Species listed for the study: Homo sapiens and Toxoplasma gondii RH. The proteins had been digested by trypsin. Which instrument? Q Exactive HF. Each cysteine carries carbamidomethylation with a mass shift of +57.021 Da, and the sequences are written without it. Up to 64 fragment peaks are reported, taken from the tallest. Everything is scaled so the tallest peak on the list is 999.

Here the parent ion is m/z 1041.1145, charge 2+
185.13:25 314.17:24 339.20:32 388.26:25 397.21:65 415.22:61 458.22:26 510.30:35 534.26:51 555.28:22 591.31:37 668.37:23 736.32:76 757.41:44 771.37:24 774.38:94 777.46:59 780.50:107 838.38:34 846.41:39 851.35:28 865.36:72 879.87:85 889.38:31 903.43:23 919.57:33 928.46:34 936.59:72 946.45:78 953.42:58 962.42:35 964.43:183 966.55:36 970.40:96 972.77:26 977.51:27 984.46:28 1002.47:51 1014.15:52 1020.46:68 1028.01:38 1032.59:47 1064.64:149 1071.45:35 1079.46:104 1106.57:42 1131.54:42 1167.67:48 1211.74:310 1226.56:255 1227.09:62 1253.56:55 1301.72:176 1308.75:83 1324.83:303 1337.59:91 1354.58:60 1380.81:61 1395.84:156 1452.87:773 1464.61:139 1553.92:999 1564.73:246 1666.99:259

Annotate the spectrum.
388.26: y4; 780.50: y8; 936.59: y9 +R; 1064.64: y10 +Q; 1211.74: y11 +F; 1324.83: y12 +L; 1395.84: y13 +A; 1452.87: y14 +G; 1553.92: y15 +T; 777.46: y15^2+; 1666.99: y16 +L; 185.13: b2 +AL; 314.17: b3 +E; 415.22: b4 +T; 757.41: b8; 1301.72: b12; 919.57: y9-17; 397.21: b4-18; 510.30: b5-18; 668.37: b7-18; 1032.59: precursor-17^2+

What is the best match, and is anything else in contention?
ALETLTGALFQRPPVVAAVK
Confidence: almost certain, 99%